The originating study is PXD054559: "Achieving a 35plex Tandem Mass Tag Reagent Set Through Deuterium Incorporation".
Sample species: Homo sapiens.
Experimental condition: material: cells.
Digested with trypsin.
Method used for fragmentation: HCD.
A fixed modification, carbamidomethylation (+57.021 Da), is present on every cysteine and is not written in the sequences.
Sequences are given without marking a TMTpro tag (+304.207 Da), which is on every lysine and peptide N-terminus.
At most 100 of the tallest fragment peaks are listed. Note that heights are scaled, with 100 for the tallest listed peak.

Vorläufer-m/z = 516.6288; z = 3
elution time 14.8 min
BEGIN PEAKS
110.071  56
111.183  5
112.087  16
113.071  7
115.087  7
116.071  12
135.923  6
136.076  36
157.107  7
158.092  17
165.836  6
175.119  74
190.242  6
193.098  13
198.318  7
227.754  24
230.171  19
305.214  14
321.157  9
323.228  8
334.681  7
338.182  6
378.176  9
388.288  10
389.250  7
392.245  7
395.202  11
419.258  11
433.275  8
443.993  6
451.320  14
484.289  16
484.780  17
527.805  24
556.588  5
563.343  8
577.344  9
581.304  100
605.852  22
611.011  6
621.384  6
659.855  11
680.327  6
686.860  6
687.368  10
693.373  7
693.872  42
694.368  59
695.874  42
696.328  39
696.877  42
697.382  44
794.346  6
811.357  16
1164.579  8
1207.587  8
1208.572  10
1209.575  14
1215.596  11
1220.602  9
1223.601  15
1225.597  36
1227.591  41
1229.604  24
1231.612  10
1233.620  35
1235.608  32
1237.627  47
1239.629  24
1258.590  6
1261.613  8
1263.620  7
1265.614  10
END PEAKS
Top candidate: KDDSVGYR
Confidence: firm, 99%
PTMs: only the fixed ones; Elemental formula: C55[13C]14H112N14[15N]4O21; Calculated mass: 1546.8601 Da; Mass error: +2.9 ppm; Protein match: ER membrane protein complex subunit 1 (EMC1, Q8N766); Location: 413-420; Stretches of unproven order: none
Peak annotations: 112.087 (R-NH3 immonium), 136.076 (Y immonium), 157.107 (y_1-H2O), 158.092 (y_1-NH3), 175.119 (y_1), 305.214 (intact tag), 321.157 (y_2-NH3), 338.182 (y_2), 378.176 (y_3-NH3), 395.202 (y_3), 484.289 (b_3++), 527.805 (b_4++), 577.344 (b_5++), 581.304 (y_5), 605.852 (b_6++), 696.328 (y_6), 811.357 (y_7)